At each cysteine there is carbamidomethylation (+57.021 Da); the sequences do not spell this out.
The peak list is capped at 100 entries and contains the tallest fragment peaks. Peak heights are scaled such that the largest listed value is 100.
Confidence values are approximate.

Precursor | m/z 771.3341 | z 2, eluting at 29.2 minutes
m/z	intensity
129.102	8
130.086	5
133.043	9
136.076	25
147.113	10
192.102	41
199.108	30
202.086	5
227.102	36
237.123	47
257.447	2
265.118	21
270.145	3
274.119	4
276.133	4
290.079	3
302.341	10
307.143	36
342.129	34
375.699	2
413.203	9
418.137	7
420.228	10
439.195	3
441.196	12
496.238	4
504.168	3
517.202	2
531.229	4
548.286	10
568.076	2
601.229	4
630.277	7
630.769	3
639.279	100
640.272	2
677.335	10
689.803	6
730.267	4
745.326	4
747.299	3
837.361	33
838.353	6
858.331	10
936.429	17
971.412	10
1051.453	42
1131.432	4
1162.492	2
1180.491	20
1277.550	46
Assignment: YTPEDVCEQICK
Reliability: 99%
Molecular formula: C64H100N16O24S2
Precursor error: -0.1 ppm
Bond coverage: 11 of 11
Neutral mass: 1540.654 Da
Order not shown by the fragments: none
Peak assignments:
m/z 639.279: y10++
m/z 237.123: a2
m/z 1277.550: y10
m/z 1051.453: y8
m/z 227.102: int. PE
m/z 307.143: y2
m/z 342.129: int. PED
m/z 837.361: y6
m/z 199.108: int. TP
m/z 136.076: immonium Y
m/z 265.118: b2
m/z 1180.491: y9
m/z 936.429: y7
m/z 441.196: int. PEDV
m/z 147.113: y1
m/z 420.228: y3
m/z 677.335: y5
m/z 548.286: y4
m/z 133.043: immonium C(cam)
m/z 129.102: y1-H2O
m/z 630.277: y10-H2O++
m/z 418.137: int. CEQ
m/z 689.803: y11++
m/z 130.086: y1-NH3
m/z 730.267: int. PEDVCE
m/z 601.229: int. PEDVC
m/z 630.769: y10-NH3++
m/z 290.079: int. CE
m/z 1162.492: y9-H2O

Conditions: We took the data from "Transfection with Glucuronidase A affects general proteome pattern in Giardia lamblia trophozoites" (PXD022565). Source species: Giardia duodenalis assemblage B. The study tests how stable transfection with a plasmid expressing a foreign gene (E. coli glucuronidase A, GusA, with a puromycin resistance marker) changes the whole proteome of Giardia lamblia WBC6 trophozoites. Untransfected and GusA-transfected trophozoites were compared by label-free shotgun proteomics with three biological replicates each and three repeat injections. The sample: strain: WBC6; material: trophozoites; genotype: wild type (untransfected); medium: modified TYI-S-33. Proteolytic enzyme: trypsin. Instrument: Q Exactive HF (fragmentation by HCD).